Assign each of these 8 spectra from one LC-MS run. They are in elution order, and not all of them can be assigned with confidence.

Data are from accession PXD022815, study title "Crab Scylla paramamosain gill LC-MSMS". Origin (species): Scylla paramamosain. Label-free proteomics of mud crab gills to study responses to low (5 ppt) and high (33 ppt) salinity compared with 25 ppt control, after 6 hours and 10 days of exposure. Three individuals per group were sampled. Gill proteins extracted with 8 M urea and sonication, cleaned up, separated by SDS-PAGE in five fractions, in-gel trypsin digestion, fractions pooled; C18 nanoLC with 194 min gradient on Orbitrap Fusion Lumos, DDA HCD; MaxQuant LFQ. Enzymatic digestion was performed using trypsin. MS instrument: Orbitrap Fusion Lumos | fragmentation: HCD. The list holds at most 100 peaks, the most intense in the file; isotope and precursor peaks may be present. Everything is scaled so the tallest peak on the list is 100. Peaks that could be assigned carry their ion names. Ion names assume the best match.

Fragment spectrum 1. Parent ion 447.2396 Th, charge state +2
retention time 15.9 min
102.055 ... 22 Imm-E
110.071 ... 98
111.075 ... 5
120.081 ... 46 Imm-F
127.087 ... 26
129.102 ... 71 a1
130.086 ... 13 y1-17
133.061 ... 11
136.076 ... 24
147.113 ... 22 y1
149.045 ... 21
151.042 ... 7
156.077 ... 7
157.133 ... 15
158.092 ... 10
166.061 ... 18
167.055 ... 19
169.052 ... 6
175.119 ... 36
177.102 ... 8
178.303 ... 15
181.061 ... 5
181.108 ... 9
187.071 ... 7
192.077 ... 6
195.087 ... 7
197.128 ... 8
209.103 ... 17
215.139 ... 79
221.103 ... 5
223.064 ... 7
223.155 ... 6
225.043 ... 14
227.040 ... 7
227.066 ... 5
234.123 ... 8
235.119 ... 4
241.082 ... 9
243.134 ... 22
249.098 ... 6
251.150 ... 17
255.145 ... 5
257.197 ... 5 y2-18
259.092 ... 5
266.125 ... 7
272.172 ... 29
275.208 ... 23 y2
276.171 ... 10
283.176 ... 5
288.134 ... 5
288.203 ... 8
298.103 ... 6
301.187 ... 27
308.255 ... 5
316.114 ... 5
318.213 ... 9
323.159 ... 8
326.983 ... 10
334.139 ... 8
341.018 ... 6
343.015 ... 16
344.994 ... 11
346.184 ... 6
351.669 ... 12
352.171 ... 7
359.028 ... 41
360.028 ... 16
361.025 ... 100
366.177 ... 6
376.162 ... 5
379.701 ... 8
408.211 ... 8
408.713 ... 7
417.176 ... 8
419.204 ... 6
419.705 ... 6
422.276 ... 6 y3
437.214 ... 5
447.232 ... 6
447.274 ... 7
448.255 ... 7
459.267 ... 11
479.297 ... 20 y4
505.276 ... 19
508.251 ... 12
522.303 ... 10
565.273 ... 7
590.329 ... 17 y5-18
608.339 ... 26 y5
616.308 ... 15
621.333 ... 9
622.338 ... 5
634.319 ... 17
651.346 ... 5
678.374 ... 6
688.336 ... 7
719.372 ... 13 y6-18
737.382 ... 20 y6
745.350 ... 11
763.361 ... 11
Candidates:
- (+43.01)-LEEGFKK (weak)

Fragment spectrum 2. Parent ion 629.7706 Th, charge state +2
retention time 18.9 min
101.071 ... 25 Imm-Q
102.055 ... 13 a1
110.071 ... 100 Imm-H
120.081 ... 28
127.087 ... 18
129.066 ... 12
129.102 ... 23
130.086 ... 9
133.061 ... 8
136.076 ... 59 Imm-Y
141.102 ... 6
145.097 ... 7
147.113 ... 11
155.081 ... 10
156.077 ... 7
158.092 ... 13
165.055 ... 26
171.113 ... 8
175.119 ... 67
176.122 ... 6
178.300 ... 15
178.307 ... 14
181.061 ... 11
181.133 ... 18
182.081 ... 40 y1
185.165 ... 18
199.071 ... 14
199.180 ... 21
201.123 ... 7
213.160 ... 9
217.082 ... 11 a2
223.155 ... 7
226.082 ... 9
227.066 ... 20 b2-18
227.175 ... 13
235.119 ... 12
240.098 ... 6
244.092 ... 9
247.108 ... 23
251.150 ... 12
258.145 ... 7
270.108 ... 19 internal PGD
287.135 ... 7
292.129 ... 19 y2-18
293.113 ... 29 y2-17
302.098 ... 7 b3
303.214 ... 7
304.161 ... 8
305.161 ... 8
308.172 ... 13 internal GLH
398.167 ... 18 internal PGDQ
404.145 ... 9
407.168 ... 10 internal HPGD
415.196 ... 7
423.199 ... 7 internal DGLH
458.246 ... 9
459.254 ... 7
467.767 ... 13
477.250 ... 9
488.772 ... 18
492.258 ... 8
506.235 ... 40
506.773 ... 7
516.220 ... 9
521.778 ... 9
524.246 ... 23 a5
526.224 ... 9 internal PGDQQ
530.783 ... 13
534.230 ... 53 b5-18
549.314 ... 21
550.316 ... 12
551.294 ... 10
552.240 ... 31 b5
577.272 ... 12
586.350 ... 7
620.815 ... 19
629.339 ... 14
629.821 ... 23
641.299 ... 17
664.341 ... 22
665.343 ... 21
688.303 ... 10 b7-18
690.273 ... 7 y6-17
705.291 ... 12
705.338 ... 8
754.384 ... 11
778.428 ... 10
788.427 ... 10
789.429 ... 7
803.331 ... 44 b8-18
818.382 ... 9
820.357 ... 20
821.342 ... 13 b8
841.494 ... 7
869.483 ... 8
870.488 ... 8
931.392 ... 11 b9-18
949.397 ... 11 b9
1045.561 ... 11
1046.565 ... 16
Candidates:
- EDGLHPGDQQY (very strong)
Residues whose order the peaks leave open: E1-G3, L4-H5, P6-D8

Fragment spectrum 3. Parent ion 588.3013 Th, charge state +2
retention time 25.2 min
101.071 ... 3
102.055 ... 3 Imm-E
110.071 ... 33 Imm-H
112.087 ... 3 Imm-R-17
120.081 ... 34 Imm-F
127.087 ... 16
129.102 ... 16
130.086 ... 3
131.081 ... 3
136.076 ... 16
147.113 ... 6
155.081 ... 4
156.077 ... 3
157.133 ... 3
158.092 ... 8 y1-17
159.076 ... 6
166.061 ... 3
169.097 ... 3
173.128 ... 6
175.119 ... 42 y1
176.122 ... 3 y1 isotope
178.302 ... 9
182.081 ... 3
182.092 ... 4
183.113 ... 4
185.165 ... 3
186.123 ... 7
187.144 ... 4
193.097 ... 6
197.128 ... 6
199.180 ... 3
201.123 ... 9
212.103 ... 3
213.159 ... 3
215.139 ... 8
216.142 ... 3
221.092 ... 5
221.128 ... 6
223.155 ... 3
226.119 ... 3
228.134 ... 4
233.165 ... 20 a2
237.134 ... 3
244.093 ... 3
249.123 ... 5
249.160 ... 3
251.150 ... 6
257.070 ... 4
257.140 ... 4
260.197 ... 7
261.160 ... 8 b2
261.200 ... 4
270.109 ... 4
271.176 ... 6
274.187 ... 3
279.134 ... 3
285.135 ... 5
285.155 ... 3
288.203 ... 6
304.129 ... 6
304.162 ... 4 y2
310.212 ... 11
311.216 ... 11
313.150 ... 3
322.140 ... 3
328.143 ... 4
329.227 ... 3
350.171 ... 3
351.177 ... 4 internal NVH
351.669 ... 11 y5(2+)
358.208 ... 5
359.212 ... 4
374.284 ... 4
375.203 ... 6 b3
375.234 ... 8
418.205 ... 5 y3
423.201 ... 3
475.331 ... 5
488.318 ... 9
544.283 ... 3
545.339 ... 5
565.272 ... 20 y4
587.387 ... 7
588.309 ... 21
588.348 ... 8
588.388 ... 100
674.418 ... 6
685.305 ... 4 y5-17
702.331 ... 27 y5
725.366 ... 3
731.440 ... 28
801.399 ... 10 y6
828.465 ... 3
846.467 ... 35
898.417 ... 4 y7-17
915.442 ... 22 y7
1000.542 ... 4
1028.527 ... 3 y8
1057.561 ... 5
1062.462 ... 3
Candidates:
- FLNVHFNER (very strong)
Residues whose order the peaks leave open: none

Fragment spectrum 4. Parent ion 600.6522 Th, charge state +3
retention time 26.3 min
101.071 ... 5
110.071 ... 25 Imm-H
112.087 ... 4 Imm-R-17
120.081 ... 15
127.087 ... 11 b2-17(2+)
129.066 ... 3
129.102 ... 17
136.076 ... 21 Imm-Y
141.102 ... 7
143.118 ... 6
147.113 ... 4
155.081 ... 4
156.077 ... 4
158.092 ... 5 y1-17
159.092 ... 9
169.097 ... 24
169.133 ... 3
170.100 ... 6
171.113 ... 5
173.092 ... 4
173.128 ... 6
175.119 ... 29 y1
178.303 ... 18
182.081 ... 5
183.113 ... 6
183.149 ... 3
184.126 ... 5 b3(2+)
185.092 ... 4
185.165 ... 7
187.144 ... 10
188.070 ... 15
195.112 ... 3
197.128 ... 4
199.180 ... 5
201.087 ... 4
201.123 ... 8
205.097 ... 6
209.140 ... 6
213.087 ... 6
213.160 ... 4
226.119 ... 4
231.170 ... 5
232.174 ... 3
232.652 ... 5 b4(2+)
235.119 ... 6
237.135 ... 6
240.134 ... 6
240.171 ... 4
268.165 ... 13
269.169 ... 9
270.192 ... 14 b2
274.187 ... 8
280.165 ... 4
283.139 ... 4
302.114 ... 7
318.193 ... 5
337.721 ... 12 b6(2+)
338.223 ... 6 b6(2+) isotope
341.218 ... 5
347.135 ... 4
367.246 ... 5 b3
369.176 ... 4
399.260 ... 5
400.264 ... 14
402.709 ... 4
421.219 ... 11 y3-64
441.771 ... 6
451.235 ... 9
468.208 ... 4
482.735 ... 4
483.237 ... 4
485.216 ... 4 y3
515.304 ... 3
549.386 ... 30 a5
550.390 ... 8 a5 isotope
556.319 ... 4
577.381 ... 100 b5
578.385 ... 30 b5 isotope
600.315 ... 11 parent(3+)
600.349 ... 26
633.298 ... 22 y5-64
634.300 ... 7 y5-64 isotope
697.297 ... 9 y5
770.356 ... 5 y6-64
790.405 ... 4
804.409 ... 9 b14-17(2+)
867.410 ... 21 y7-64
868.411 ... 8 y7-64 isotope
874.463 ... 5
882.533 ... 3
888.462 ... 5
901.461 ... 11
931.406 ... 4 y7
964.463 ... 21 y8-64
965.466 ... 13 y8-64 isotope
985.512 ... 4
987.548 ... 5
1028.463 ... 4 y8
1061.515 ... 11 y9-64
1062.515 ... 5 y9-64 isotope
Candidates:
- RLPPLPPPPHPDYM(+15.99)R with an M+1 precursor (very strong)
Residues whose order the peaks leave open: R1-L2, P9-H10, P11-D12, Y13-M14

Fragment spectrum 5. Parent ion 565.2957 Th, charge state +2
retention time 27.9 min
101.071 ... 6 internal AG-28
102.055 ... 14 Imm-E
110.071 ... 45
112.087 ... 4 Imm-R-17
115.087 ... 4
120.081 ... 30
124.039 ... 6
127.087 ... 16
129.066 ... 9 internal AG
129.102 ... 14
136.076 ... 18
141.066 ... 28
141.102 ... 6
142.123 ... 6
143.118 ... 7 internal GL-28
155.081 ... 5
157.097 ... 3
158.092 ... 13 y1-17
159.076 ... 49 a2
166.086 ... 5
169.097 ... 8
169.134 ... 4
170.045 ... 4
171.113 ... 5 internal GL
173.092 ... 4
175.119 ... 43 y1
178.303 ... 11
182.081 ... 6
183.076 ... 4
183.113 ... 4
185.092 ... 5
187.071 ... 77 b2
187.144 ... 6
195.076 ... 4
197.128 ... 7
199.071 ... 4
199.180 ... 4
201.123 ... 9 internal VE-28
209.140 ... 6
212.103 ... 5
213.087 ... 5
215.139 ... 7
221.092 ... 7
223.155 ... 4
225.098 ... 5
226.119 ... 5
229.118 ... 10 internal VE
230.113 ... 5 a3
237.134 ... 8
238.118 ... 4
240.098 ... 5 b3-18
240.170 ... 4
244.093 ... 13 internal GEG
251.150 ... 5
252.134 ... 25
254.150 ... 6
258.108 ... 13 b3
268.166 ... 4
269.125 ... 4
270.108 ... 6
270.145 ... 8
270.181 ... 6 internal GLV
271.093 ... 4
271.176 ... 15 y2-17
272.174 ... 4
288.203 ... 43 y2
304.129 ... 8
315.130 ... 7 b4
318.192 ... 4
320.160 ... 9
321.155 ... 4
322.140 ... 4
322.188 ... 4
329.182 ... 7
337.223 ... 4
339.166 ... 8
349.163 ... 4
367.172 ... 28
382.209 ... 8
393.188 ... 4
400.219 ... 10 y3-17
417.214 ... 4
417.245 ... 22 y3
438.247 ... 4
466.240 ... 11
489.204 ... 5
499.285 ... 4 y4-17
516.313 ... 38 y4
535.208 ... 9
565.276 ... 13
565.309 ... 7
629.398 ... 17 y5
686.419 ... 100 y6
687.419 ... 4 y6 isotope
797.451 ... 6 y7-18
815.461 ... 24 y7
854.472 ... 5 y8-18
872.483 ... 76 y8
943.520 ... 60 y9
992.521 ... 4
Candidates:
- GEAGEGLVELR (very strong)
Residues whose order the peaks leave open: G1-E2

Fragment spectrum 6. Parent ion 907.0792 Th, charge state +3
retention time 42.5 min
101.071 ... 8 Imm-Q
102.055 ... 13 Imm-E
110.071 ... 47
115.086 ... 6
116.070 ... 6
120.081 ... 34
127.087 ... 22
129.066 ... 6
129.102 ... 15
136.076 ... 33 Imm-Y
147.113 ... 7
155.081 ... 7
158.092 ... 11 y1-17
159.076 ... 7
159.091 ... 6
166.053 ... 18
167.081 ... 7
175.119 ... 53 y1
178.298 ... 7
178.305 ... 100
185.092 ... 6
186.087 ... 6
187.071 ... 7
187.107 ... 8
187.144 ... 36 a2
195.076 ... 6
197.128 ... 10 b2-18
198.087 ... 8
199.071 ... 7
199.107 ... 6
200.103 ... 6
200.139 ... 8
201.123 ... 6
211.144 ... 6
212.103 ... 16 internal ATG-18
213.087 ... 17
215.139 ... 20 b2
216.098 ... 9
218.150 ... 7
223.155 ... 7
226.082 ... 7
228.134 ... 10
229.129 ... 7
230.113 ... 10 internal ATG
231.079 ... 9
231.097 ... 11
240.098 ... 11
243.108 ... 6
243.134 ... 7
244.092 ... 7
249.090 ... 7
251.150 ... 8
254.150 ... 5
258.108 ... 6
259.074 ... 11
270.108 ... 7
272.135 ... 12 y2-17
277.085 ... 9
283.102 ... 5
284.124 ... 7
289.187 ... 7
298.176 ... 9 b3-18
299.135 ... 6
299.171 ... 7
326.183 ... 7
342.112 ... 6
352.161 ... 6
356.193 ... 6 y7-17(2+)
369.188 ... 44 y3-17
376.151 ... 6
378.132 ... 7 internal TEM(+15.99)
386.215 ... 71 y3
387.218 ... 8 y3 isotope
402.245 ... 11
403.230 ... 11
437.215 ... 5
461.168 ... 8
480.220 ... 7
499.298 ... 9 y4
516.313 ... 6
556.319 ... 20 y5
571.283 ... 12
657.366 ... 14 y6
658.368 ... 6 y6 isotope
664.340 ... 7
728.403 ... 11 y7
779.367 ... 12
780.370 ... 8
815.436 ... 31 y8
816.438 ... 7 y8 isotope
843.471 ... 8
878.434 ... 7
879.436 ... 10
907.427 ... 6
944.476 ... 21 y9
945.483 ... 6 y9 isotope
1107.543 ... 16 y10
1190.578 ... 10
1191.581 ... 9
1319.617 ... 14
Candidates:
- TLTEM(+15.99)TEATQN(+0.98)LEMYESATGIPNR with an M+2 precursor (moderate)
- TLTEM(+15.99)TEATQ(+0.98)NLEMYESATGIPNR with an M+2 precursor (very weak)

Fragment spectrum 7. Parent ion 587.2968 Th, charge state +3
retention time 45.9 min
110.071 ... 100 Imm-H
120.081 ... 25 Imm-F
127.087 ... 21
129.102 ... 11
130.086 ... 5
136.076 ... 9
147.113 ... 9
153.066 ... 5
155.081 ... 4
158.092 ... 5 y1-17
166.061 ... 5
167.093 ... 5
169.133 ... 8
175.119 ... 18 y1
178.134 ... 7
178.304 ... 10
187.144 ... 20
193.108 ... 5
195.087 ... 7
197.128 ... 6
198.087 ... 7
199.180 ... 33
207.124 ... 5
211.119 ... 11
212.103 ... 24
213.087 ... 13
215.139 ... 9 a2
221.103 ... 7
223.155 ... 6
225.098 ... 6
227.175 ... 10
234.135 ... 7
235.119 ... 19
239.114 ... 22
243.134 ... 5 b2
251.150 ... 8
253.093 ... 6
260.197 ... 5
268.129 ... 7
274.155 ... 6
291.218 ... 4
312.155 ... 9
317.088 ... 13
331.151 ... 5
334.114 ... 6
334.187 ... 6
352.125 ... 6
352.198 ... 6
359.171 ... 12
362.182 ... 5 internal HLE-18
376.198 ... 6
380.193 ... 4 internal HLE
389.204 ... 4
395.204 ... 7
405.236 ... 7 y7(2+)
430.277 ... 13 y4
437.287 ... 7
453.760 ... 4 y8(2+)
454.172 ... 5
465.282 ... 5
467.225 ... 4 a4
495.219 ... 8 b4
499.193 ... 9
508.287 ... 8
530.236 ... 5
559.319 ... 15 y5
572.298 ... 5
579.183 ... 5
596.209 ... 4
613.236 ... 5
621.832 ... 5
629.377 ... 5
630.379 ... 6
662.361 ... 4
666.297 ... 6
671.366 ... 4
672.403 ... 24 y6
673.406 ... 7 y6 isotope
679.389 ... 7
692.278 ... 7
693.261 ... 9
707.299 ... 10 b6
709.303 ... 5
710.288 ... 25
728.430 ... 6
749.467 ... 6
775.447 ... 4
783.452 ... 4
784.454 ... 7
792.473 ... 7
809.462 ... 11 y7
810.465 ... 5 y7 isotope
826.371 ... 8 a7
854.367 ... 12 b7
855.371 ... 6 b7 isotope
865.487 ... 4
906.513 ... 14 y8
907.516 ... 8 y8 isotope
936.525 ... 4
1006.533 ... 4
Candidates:
- (+27.99)-TLDHPDFPHLEVGVR (moderate)

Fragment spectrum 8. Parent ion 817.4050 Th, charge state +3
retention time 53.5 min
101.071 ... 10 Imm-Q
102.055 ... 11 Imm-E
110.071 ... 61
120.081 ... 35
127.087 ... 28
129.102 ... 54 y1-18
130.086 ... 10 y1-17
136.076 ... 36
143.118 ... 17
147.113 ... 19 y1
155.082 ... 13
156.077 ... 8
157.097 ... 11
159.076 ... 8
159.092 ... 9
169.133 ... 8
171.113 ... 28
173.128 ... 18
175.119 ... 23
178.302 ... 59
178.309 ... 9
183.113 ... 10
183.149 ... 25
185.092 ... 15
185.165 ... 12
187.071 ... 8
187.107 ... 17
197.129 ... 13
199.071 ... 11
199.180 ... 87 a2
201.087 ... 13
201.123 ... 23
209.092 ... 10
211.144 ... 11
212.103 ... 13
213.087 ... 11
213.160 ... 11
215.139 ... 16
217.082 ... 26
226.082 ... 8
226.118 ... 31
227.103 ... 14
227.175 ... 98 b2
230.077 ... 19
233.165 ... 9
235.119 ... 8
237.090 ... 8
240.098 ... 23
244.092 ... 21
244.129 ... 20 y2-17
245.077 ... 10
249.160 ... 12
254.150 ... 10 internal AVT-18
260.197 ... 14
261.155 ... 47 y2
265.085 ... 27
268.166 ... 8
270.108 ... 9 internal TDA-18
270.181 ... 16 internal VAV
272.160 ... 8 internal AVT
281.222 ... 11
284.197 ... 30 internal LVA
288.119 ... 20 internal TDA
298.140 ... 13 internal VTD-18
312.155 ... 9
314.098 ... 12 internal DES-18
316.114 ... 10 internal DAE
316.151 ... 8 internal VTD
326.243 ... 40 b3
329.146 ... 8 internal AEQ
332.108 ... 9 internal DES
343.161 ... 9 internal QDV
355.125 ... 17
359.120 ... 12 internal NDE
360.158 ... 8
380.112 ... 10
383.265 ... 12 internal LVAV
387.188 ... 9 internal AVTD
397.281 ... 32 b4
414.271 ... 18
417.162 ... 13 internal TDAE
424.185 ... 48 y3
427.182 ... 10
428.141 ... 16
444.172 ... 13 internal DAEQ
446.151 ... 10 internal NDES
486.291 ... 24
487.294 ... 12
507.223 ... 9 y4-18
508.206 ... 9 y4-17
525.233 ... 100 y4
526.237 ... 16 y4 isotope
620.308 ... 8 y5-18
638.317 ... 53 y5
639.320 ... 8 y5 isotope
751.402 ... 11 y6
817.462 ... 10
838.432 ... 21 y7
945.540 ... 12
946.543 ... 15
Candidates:
- LLVAVTDAEQDVNDESIITM(+31.99)NK (strong)
Residues whose order the peaks leave open: V5-E15